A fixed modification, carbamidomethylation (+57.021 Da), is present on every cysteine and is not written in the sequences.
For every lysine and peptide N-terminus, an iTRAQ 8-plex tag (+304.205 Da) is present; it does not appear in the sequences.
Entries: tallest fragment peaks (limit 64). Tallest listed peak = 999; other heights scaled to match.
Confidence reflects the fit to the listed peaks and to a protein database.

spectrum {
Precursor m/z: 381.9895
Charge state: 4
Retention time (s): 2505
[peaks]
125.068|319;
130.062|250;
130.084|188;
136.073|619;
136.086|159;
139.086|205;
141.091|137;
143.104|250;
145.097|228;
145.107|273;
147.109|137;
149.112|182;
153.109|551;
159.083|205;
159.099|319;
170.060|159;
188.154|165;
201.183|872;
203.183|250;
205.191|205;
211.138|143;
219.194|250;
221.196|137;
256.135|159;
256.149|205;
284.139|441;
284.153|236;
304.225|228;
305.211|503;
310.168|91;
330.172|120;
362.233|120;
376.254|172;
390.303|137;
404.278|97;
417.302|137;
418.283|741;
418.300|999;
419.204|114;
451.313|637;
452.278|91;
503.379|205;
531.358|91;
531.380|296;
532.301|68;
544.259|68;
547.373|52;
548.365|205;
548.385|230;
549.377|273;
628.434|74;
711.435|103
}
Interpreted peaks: 451.313 y_1 +K | 548.365 y_2 +P | 711.435 y_3 +Y | 418.300 b_1 +I | 531.380 b_2 +L | 628.434 b_3 +P | 390.303 a_1 | 503.379 a_2 | 544.259 int(PWYP) | 136.073 imm. Y | 305.211 whole tag
Peptide call: ILPWYPK
Confidence: very strong, 99%
Chemical formula: C62[13C]14H117N15[15N]2O15; Theoretical neutral mass: 1523.9325 Da; Precursor error: -2.4 ppm; Source protein: THO complex subunit 2 (THOC2, A0ABI7VVE9); Organism: Felis catus

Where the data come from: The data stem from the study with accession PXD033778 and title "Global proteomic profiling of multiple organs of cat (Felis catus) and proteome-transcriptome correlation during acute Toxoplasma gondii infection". The sample under study is from Felis catus. The proteins were cleaved with trypsin. Analysis was carried out on TripleTOF 5600.